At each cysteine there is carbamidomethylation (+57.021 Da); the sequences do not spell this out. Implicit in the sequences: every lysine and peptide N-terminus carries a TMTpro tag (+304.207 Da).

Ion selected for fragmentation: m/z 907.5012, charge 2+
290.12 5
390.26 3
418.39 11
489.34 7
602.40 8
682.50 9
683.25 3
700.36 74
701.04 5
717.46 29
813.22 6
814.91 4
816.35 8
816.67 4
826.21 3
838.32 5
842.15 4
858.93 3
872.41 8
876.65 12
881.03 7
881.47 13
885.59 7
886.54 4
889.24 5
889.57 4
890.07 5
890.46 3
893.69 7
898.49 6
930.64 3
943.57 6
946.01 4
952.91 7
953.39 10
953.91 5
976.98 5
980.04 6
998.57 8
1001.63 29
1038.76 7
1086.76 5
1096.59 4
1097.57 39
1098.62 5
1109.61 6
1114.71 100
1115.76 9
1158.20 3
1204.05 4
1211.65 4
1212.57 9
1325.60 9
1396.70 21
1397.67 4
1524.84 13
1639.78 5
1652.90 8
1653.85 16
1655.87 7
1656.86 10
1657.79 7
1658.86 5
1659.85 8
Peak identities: y2+ +DR at 290.12, y6+ at 700.36, y9+ +NAL at 998.57, y10+ +V at 1097.57, y11+ +D at 1212.57, y12+ +L at 1325.60, y13+ +A at 1396.70, b1+ +L at 418.39, b2+ +A at 489.34, b3+ +L at 602.40, b4+ +D at 717.46, b5+ +V at 816.67, b6+ +N at 930.64, b7+ +A at 1001.63, b8+ +L at 1114.71, b9+ +P at 1211.65, b12+ +PTD at 1524.84, b13+ +D at 1639.78, b8-H2O+ at 1096.59, a1+ at 390.26, a8+ at 1086.76, parent-H2O++ at 898.49, y10+ 13C at 1098.62, b8+ 13C at 1115.76, y13+ 13C at 1397.67
Potential peptides: {"LALDVNALPPTDDR": "99%"}
Calculated mass: 1812.9906 Da
Precursor mass error: -1.5 ppm
Matched intensity: 62%
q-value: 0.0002
Neutral mass: 1812.988 Da
Residues whose order the peaks leave open: P10-D12

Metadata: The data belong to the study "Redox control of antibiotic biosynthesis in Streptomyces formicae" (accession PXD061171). Organism: Streptomyces formicae. Recorded for this sample: material: whole-cell biomass; medium: SFM agar; time: 5 days growth. The protease used was trypsin. The instrument was Orbitrap Eclipse, and the fragmentation method was CID. Fragments were measured at unit resolution, so match them within 0.5 m/z.